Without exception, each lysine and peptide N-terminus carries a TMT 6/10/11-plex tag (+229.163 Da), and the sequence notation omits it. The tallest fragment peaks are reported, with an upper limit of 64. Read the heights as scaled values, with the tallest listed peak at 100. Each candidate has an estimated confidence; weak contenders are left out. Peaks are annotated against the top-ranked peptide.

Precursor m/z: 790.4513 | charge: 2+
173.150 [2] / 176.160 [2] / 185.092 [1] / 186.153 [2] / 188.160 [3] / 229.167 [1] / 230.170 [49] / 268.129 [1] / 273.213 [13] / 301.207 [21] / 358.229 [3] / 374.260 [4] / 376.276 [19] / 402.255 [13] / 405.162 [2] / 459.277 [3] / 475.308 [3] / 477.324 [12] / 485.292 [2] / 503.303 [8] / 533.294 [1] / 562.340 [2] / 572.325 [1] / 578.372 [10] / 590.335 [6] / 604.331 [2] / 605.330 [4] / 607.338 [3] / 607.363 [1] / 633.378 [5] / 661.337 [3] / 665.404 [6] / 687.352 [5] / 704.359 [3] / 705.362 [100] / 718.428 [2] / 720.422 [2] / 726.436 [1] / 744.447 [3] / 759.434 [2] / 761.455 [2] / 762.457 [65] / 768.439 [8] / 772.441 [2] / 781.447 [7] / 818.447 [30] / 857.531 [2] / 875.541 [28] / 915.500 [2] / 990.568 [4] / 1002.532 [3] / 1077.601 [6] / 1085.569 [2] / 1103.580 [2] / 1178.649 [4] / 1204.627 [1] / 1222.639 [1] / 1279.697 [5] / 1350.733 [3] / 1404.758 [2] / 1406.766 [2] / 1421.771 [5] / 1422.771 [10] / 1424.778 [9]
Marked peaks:
mz,ion
230.170,intact tag
376.276,y1
475.308,a3
477.324,y2
485.292,b3-H2O
503.303,b3
562.340,a4
572.325,b4-H2O
578.372,y3
590.335,b4
665.404,y4
744.447,y5-H2O
762.457,y5
781.447,parent-H2O²⁺
818.447,b6
915.500,b7
990.568,y7
1002.532,b8
1077.601,y8
1085.569,b9-H2O
1103.580,b9
1204.627,b10
Proposed peptides:
#1 SVSSLDPSTTK	leaning

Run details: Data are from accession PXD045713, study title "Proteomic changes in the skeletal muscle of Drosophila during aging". Organism: Drosophila melanogaster. Experimental condition: run type: fraction series; strain: w1118; material: thorax (skeletal muscle), male; mixed conditions: age 1 week and 8 weeks; fraction: 14. Cleavage enzyme: trypsin. Setup: Orbitrap Fusion, HCD.